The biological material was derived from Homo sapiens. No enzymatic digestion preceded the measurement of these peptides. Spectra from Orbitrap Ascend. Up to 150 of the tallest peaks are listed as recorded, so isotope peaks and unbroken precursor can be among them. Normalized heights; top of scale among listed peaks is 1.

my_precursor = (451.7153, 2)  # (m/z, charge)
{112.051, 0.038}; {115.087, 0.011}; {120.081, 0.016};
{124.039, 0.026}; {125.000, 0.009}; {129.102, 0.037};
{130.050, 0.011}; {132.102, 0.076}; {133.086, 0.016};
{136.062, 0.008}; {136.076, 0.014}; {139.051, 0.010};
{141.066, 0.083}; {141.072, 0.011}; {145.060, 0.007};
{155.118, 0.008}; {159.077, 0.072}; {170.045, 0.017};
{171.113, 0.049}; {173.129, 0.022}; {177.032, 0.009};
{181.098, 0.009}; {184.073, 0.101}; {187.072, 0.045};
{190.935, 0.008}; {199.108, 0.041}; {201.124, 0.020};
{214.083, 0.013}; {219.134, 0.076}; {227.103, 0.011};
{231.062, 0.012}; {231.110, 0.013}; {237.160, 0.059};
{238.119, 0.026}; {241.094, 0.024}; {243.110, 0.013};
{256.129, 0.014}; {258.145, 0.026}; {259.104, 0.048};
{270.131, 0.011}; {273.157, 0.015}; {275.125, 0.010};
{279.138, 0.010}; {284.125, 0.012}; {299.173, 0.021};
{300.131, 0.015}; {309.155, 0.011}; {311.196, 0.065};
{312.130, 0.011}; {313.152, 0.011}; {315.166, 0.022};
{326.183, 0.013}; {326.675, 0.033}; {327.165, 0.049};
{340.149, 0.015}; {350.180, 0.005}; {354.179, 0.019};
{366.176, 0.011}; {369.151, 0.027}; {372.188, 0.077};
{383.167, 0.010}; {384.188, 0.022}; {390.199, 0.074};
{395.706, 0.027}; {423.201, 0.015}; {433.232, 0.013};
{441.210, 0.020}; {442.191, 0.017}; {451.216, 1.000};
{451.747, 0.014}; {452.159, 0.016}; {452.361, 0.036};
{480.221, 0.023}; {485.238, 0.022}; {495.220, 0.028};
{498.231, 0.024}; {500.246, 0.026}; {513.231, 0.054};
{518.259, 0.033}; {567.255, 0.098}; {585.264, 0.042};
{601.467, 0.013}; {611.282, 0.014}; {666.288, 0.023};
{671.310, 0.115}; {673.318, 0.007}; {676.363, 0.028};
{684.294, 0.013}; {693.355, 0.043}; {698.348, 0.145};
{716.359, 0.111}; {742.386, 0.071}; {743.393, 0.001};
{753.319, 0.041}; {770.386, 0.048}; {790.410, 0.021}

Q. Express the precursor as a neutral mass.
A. The value is 901.416 Da, the product of (m/z − 1.00728) and 2.

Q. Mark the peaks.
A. 132.102 is y1 +L | 219.134 is y2 +S | 390.199 is y5 +GGG | 518.259 is y7 +GA | 716.359 is y9 +PT | 187.072 is b2 +GE | 284.125 is b3 +P | 442.191 is b5 +TG | 513.231 is b6 +A | 684.294 is b9 +GGG | 201.124 is y2-18 | 258.145 is y3-18 | 315.166 is y4-18 | 372.188 is y5-18 | 500.246 is y7-18 | 698.348 is y9-18 | 495.220 is b6-18 | 666.288 is b9-18 | 753.319 is b10-18 | 159.077 is a2 | 256.129 is a3 | 485.238 is a6 | 243.110 is int GAGG | 259.104 is int GGGS | 327.165 is int PTGA | 384.188 is int PTGAG | 441.210 is int PTGAGG

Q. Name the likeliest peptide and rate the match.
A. GEPTGAGGGSL, 99%

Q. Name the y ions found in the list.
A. y1, y2, y5, y7 and y9.

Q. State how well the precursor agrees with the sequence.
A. Computed m/z 451.7143, giving +2.1 ppm error.